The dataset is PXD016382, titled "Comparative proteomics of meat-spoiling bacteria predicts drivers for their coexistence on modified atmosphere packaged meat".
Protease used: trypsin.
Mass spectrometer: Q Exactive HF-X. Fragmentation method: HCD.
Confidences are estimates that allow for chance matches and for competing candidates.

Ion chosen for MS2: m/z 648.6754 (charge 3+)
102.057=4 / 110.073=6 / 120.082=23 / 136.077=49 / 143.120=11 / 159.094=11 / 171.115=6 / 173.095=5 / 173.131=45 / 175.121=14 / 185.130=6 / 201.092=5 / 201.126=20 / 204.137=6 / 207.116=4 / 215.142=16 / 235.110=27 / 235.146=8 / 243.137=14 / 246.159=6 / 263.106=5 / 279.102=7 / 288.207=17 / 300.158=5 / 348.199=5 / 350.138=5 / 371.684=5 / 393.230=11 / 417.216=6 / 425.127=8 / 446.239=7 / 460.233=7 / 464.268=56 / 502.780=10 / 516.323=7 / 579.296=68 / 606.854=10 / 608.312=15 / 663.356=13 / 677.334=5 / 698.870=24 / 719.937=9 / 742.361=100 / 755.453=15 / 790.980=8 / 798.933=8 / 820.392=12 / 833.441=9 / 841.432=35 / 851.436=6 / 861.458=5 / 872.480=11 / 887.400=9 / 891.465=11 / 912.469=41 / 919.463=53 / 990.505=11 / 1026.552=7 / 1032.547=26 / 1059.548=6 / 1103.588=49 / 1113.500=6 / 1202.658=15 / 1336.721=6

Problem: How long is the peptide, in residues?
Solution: Length: 17 residues.

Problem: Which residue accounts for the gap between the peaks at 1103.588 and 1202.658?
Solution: A difference of 99.070 is observed; it matches valine (V), residue mass 99.068.

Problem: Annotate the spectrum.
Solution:
ion	m/z
y1 +R	175.121
y2 +A	246.159
y3 +F	393.230
y4 +A	464.268
y5 +D	579.296
y6 +Y	742.361
y6^2+	371.684
y7 +V	841.432
y8 +A	912.469
y15^2+	851.436
b2 +LE	243.137
b5 +LDH	608.312
b7 +PD	820.392
b8 +V	919.463
b8^2+	460.233
b9 +I	1032.547
b10 +A	1103.588
b11 +V	1202.658
a2	215.142
a8	891.465
AV-28 internal	143.120
AV internal	171.115
IA internal	185.130
YD internal	279.102
E immonium	102.057
H immonium	110.073
F immonium	120.082
Y immonium	136.077

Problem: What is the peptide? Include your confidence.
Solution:
1. LELDHPDVIAVYDAFAR [near certain]
Further peaks fit a co-eluting peptide: DFSLSHAEPEWMLDLR, 3+, precursor 649.32. Ions: b2 263.106, y2 288.207, b3 350.138, y4 516.323, y6 833.441, b8 887.400, y8 1059.548, b10 1113.500